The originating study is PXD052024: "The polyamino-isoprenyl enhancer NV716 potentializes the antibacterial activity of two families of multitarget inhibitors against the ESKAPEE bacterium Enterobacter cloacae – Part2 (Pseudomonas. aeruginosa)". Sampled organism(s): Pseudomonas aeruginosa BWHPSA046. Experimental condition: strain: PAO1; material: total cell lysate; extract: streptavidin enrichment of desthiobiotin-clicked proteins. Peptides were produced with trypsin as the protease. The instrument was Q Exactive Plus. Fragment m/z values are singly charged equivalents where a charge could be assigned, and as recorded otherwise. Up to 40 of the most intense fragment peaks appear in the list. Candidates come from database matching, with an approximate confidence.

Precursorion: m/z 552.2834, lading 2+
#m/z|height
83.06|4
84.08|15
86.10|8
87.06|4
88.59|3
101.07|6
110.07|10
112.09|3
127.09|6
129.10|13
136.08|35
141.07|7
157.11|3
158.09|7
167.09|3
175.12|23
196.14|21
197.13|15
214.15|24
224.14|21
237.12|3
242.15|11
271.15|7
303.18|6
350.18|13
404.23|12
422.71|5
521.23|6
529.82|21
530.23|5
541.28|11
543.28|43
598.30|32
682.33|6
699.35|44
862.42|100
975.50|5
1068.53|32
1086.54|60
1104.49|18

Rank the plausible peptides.
- QLYTGHTQR: 99%

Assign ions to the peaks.
y1 (175.12) | y2 (303.18) | y3 (404.23) | y4 (541.28) | y4²⁺ (271.15) | y5 (598.30) | y6 (699.35) | y6²⁺ (350.18) | y7 (862.42) | y8 (975.50) | b2 (242.15) | y1-H2O (157.11) | y1-NH3 (158.09) | y7-H2O²⁺ (422.71) | b2-H2O (224.14) | b6-H2O (682.33) | a1 (101.07) | a2 (214.15) | precursor-H2O²⁺ (543.28) | immonium L/I (86.10) | immonium H (110.07) | immonium R-NH3 (112.09) | immonium Y (136.08)

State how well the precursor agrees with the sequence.
+0.3 ppm, based on a calculated m/z of 552.2833.

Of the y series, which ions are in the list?
y1, y2, y3, y4, y5, y6, y7 and y8.